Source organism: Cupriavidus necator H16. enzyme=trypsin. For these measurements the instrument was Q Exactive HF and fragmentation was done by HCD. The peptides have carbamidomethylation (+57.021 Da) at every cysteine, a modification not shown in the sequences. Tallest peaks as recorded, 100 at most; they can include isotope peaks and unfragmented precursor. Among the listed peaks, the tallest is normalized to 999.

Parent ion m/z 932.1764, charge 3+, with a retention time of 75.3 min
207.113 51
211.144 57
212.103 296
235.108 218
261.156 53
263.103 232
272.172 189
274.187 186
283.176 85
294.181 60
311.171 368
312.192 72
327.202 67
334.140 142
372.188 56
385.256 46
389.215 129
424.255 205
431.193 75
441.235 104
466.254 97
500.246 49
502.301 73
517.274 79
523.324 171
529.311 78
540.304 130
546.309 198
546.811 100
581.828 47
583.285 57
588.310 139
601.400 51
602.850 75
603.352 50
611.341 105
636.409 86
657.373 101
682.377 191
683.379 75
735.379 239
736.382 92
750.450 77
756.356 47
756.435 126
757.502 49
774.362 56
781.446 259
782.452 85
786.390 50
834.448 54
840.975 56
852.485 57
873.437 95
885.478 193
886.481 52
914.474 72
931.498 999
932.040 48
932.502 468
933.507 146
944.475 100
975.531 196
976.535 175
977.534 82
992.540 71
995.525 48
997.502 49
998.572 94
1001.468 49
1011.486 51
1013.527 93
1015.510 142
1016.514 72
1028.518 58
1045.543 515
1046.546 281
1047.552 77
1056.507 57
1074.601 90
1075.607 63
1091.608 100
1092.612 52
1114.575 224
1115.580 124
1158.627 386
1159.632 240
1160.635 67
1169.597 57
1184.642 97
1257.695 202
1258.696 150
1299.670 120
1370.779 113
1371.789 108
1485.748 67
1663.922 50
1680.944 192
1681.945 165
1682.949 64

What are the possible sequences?
DFAPITEVAAVPNVLVLNPVFAQQNK
How sure: 99%

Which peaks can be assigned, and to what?
y9+ (1045.543); y10+ (1158.627); VPN internal (311.171); PN internal (212.103); y9+ iso1 (1046.546); y10+ iso1 (1159.632); y6+ (735.379); b2+ (263.103); b11+ (1114.575); a2+ (235.108); PNVL internal (424.255); y11+ (1257.695); y15+ (1680.944); PNVLV internal (523.324); y15+ iso1 (1681.945); y11+ iso1 (1258.696); b10+ (1015.510); b3+ (334.140); y5+ (588.310); PITEV internal (540.304); y3+ (389.215); b11+ iso1 (1115.580); y12+ (1370.779); y12+ iso1 (1371.789); PITEVA internal (611.341); PITE internal (441.235); b9+ (944.475); y8++ (466.254); b8+ (873.437); y6+ iso1 (736.382); PNVLVL internal (636.409); y4+ (517.274); y9+ iso2 (1047.552); b4+ (431.193); y8-NH3+ (914.474); b10+ iso1 (1016.514); PIT internal (312.192); NVL internal (327.202); y10+ iso2 (1160.635); y15+ iso2 (1682.949); PIT-H2O internal (294.181); y9-NH3+ (1028.518); PI internal (211.144); b7+ (774.362); y3-NH3+ (372.188); y15++ (840.975); y7+ (834.448); y2+ (261.156); y15-NH3+ (1663.922); b10-H2O+ (997.502); y4-NH3+ (500.246); b7-H2O+ (756.356)

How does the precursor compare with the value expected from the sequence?
The expected m/z is 932.1761, making the error +0.3 ppm.

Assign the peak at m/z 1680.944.
For m/z 1680.944, the assignment is y15+: the last 15 residues (PNVLVLNPVFAQQNK), charge 1+.